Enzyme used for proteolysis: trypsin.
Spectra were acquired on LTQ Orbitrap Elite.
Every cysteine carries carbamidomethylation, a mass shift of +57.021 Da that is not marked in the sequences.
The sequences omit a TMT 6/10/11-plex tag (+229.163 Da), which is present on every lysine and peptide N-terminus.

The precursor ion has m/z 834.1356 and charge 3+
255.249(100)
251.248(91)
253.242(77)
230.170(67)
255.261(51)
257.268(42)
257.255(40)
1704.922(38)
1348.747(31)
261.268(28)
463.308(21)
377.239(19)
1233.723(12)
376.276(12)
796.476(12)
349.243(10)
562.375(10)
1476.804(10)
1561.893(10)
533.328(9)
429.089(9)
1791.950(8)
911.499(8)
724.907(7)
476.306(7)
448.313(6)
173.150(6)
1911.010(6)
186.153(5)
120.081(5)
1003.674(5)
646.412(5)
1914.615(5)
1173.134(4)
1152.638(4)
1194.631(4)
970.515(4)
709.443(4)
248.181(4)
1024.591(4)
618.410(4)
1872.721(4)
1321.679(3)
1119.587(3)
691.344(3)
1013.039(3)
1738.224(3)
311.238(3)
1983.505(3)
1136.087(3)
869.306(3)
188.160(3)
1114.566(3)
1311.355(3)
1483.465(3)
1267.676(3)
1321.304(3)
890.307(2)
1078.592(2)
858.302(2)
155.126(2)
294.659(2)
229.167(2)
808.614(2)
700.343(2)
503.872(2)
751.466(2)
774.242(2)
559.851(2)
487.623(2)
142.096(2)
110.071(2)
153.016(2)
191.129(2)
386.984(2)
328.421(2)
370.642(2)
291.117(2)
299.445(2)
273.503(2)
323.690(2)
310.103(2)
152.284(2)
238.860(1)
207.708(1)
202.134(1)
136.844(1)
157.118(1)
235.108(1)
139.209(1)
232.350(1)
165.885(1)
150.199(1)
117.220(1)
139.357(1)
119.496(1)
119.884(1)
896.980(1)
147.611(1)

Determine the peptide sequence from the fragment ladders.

Precursor: m/z 834.1356; charge: 3+; neutral mass: 2499.385 Da.

Start at 19.018 (water plus a proton) and follow the y series from the C-terminus:
y1 376.276: +357.258 = K(+229.16)
y2 463.308: +87.032 = S
y3 562.375: +99.067 = V
y4 709.443: +147.068 = F
y5 796.476: +87.033 = S
y6 911.499: +115.023 = D
y7 1024.591: +113.092 = L/I
y8 1152.638: +128.047 = Q
y9 1267.676: +115.038 = D
From the last y ion to the whole peptide (MH+): 1232.72 = an open gap

For the b series, read from the N-terminus and start from a proton (1.007):
b1 377.239: +376.232 = F with the terminal +229.16
b2 476.306: +99.067 = V
b3 533.328: +57.022 = G
b4 646.412: +113.084 = L/I
b5 1003.674: +357.262 = K(+229.16)
b7 1233.723: +230.049 = maybe D + D
b8 1348.747: +115.024 = D
b9 1476.804: +128.057 = Q
b11 1704.922: +228.118 = a gap that could be D + L/I, or E + V
b12 1791.950: +87.028 = S

Sequence with mass gaps: FVGLK[230.049]DQLDSFVSK. Leu and Ile weigh the same, so both are written L.

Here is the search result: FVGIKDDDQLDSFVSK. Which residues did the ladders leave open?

DD weighs 230.054, for the gap of 230.049.
The whole peptide comes to 2499.383 Da, against 2499.385 measured.

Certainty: secure, 99%
Peak assignments: 120.081 is imm(F); 230.170 is cleaved tag; 349.243 is a1; 376.276 is y1; 377.239 is b1; 448.313 is a2; 463.308 is y2; 476.306 is b2; 533.328 is b3; 559.851 is b6++; 562.375 is y3; 646.412 is b4; 709.443 is y4; 796.476 is y5; 911.499 is y6; 1003.674 is b5; 1013.039 is y14++; 1024.591 is y7; 1152.638 is y8; 1233.723 is b7; 1267.676 is y9; 1348.747 is b8; 1476.804 is b9; 1704.922 is b11; 1791.950 is b12